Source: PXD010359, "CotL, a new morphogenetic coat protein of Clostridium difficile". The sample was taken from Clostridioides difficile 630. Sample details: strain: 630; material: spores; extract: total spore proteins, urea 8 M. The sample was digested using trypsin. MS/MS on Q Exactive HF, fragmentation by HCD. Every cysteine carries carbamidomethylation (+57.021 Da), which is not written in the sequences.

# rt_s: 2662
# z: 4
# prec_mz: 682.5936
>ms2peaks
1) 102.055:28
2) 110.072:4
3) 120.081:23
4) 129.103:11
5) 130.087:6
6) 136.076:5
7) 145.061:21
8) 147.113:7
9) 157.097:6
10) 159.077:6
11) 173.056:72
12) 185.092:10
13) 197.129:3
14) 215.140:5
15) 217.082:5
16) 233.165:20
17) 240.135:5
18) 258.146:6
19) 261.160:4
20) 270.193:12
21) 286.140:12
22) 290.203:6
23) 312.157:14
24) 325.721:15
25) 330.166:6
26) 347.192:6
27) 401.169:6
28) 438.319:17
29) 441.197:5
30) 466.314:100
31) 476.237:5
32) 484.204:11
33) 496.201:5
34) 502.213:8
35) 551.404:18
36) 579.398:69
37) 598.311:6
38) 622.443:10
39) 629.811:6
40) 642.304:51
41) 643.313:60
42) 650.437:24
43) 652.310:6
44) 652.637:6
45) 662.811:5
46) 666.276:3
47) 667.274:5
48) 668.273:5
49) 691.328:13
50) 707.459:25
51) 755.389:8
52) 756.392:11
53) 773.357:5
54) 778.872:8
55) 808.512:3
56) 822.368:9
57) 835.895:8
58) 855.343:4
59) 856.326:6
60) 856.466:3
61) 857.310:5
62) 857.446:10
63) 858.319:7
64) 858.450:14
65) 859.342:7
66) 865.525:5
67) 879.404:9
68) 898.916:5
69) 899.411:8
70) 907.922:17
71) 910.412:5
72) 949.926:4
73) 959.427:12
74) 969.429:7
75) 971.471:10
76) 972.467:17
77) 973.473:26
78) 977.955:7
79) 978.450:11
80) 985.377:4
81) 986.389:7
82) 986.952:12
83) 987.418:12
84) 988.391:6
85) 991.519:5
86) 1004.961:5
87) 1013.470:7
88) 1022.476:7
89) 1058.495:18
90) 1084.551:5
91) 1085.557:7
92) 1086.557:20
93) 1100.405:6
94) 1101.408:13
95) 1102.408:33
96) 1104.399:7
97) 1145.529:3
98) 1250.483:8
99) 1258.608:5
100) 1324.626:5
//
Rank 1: no peptide assigned